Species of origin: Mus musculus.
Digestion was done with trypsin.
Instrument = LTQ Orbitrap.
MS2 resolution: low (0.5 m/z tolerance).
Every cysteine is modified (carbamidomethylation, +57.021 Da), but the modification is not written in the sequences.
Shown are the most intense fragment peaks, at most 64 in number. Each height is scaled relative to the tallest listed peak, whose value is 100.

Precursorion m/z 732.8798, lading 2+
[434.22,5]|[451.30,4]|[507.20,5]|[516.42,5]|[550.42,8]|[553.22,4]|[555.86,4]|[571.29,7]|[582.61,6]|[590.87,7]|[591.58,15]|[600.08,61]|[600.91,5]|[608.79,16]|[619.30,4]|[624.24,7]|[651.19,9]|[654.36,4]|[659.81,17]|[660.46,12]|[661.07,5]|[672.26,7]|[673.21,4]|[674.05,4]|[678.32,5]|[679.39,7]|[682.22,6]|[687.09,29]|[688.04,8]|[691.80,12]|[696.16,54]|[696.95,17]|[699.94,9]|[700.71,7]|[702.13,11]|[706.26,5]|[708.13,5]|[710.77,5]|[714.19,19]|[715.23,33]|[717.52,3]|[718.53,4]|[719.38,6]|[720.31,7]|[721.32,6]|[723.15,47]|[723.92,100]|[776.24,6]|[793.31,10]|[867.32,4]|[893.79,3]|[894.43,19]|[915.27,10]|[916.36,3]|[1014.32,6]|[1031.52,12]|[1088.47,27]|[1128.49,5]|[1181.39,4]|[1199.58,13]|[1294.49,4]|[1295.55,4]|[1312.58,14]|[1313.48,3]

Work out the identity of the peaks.
| m/z | ion |
|---|---|
| 451.30 | y4 |
| 550.42 | y5 |
| 679.39 | y6 |
| 793.31 | y7 |
| 894.43 | y8 |
| 1031.52 | y9 |
| 516.42 | y9²⁺ |
| 1088.47 | y10 |
| 608.79 | y11²⁺ |
| 571.29 | b5 |
| 672.26 | b6 |
| 915.27 | b8 |
| 1014.32 | b9 |
| 1128.49 | b10 |
| 1199.58 | b11 |
| 1312.58 | b12 |
| 553.22 | b5-H2O |
| 654.36 | b6-H2O |
| 1181.39 | b11-H2O |
| 1294.49 | b12-H2O |
| 600.08 | b11²⁺ or y11-H2O²⁺ |
| 723.92 | parent-H2O²⁺ |
| 916.36 | b8+i |
| 1313.48 | b12+i |

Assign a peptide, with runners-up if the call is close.
TFQGHTNEVNAIK[Label:13C(6)]
Assignment confidence: 0.99

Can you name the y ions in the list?
y4, y5, y6, y7, y8, y9, y10 and y11.

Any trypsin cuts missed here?
No missed cleavages.

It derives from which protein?
F-box-like/WD repeat-containing protein TBL1X (Tbl1x, Q9QXE7), residues 357 to 369 (not unique: other genes encoding it, 1).

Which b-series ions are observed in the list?
b5, b6, b8, b9, b10, b11 and b12.